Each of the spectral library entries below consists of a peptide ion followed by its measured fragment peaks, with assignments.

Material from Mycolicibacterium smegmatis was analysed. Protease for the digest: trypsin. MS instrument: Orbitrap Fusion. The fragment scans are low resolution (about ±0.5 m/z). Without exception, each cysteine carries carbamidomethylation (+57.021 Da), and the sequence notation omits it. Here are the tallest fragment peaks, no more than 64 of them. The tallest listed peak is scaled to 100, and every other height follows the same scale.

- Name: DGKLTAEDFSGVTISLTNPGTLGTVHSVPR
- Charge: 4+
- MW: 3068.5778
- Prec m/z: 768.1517
    m/z 1222.74, Int. 16
    m/z 1221.69, Int. 40 <y(12) iso1>
    m/z 1220.68, Int. 55 <y(12)>
    m/z 1142.59, Int. 12
    m/z 1141.62, Int. 23
    m/z 1123.61, Int. 13 <y(11)>
    m/z 1121.57, Int. 16 <b(11)>
    m/z 1076.48, Int. 13
    m/z 1066.67, Int. 15 <y(10)>
    m/z 1049.53, Int. 43
    m/z 1048.52, Int. 54
    m/z 966.58, Int. 16 <y(9) iso1>
    m/z 965.54, Int. 24 <y(9)>
    m/z 952.44, Int. 17
    m/z 951.52, Int. 15
    m/z 926.30, Int. 14
    m/z 868.57, Int. 15 <b(17)++>
    m/z 853.55, Int. 29 <y(8) iso1>
    m/z 852.50, Int. 60 <y(8)>
    m/z 836.39, Int. 19
    m/z 830.46, Int. 16 <b(8)>
    m/z 818.72, Int. 27 <y(16)++>
    m/z 810.51, Int. 19
    m/z 775.17, Int. 18 <y(15)++>
    m/z 755.42, Int. 21
    m/z 718.55, Int. 21
    m/z 715.55, Int. 15
    m/z 709.54, Int. 13
    m/z 694.40, Int. 13 <y(6)>
    m/z 668.16, Int. 18
    m/z 661.60, Int. 17 <b(13)++>
    m/z 652.72, Int. 16
    m/z 611.58, Int. 60
    m/z 610.96, Int. 100 <b(12)++ or y(12)++>
    m/z 602.07, Int. 35
    m/z 596.62, Int. 14
    m/z 595.41, Int. 33 <y(5)>
    m/z 579.40, Int. 17
    m/z 569.17, Int. 13
    m/z 524.97, Int. 49
    m/z 515.33, Int. 16 <b(5)>
    m/z 480.32, Int. 14
    m/z 470.32, Int. 16
    m/z 458.29, Int. 28 <y(4)>
    m/z 426.55, Int. 14
    m/z 415.49, Int. 14
    m/z 397.22, Int. 13 <b(4)-NH3>
    m/z 327.22, Int. 13
    m/z 302.20, Int. 20
    m/z 284.25, Int. 31
    m/z 272.13, Int. 39 <y(2)>
    m/z 256.14, Int. 14
    m/z 240.16, Int. 14
    m/z 216.14, Int. 13
    m/z 215.15, Int. 15
    m/z 213.14, Int. 13
    m/z 201.15, Int. 26
    m/z 187.20, Int. 33
    m/z 185.16, Int. 14
    m/z 183.11, Int. 14
    m/z 175.03, Int. 13 <y(1)>
    m/z 173.11, Int. 23 <b(2)>
    m/z 157.13, Int. 13 <y(1)-H2O>
    m/z 129.06, Int. 34
Probability: 99%